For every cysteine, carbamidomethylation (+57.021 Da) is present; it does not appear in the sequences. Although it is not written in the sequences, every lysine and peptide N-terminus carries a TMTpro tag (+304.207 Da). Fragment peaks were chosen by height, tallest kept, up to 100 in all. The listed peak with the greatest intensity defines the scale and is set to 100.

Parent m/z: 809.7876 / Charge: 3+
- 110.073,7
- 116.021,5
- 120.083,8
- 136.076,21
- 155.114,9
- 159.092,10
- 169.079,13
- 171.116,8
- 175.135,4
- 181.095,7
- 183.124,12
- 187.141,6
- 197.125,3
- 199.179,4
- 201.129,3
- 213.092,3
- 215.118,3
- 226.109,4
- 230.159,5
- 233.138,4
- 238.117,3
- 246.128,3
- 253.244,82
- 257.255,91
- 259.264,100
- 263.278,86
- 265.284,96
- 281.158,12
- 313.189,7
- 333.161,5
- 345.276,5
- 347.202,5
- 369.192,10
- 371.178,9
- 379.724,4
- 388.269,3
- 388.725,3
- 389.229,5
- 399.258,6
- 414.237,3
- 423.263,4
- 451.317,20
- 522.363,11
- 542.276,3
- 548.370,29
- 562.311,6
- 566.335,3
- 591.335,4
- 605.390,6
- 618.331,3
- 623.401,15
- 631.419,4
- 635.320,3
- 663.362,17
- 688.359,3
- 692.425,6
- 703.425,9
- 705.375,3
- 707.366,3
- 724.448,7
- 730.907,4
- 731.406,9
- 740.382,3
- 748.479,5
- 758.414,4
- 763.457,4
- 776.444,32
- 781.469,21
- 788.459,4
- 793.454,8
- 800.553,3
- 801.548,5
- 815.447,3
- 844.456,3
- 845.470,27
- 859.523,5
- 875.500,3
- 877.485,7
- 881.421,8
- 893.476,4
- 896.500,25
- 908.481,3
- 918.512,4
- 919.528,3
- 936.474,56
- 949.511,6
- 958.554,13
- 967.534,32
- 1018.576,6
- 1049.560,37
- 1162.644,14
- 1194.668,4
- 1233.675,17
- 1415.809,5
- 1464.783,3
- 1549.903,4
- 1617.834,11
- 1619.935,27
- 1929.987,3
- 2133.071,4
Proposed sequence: EQTLCILANIADGTTAK [confident]
Modifications: only the fixed ones | Elemental formula: C92[13C]14H181N23[15N]4O34S | Monoisotopic mass: 2426.3336 Da | Mass error: +3.0 ppm | Intensity explained: 26% | Backbone bonds with an ion: 14 of 16 | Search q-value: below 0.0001 | Residues the ladder does not order: E1-Q2, N9-I10
Assigned peaks:
mz,ion
936.474,b5+
1049.560,b6+
967.534,y7+
776.444,b4+
896.500,y6+
781.469,y5+
451.317,y1+
1233.675,b8+
663.362,b3+
623.401,y3+
1162.644,b7+
522.363,y2+
724.448,y4+
949.511,y7-H2O+
605.390,y3-H2O+
562.311,b2+
763.457,y5-H2O+
1194.668,y9+
908.481,a5+

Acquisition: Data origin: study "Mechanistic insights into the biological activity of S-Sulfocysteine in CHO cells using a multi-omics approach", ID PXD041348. The sample under study is from Cricetulus griseus. The study examines how S-sulfocysteine, a cysteine derivative used in feeds, is taken up and metabolized by antibody-producing CHO-K1 GS cells during a fed-batch process. Cells fed cysteine or S-sulfocysteine were sampled over culture days for metabolomics and TMT-based proteomics. These runs are high-pH fractions of one TMT-multiplexed day-10 proteome sample. Conditions of this sample: run type: fraction series; strain: CHO-K1 GS; material: cells; extract: tryptic peptides, high pH reversed-phase fraction; fraction: fraction 3. Proteins were subjected to digestion with trypsin. The data come from timsTOF Pro.